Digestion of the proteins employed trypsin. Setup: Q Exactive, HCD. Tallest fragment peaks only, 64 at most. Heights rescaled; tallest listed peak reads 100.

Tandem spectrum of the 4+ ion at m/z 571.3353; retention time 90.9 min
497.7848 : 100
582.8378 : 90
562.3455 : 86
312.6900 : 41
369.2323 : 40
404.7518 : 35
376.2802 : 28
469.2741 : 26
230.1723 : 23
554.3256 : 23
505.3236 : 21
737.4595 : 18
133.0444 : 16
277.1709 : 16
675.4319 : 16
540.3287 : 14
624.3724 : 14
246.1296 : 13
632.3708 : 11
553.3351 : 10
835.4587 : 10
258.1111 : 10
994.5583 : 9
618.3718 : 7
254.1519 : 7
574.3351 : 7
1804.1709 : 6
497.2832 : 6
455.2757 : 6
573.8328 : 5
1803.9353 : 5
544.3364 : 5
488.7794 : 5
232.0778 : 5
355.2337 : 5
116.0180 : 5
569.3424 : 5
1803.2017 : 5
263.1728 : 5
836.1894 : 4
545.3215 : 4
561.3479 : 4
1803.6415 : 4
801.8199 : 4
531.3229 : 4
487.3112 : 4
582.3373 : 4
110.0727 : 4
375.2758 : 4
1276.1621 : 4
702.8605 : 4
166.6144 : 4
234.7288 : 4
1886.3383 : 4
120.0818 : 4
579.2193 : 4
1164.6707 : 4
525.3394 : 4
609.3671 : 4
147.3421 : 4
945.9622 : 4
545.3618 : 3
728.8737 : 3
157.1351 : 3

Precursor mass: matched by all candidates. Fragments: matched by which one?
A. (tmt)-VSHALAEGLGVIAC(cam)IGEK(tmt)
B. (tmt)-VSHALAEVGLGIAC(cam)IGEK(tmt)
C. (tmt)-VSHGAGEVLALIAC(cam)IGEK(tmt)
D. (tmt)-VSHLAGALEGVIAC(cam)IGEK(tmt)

The answer is (tmt)-VSHALAEGLGVIAC(cam)IGEK(tmt), option A. Matches among the b and y ions: 19 for A, 14 for B, 8 for C and 13 for D.

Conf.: 0.99
Labelled peaks: 376.2802 y1, 505.3236 y2, 562.3455 y3, 675.4319 y4, 835.4587 y5, 553.3351 b3, 277.1709 b3++, 624.3724 b4, 312.6900 b4++, 737.4595 b5, 369.2323 b5++, 404.7518 b6++, 469.2741 b7++, 994.5583 b8, 497.7848 b8++, 554.3256 b9++, 1164.6707 b10, 582.8378 b10++, 632.3708 b11++, 487.3112 y2-H2O, 544.3364 y3-H2O, 545.3215 y3-NH3, 488.7794 b8-H2O++, 573.8328 b10-H2O++, 525.3394 a3, 232.0778 internal-AC(cam), 258.1111 internal-AEG, 110.0727 imm H, 133.0444 imm C(cam), 230.1723 tag ion, 574.3351 b10-H2O++ isotope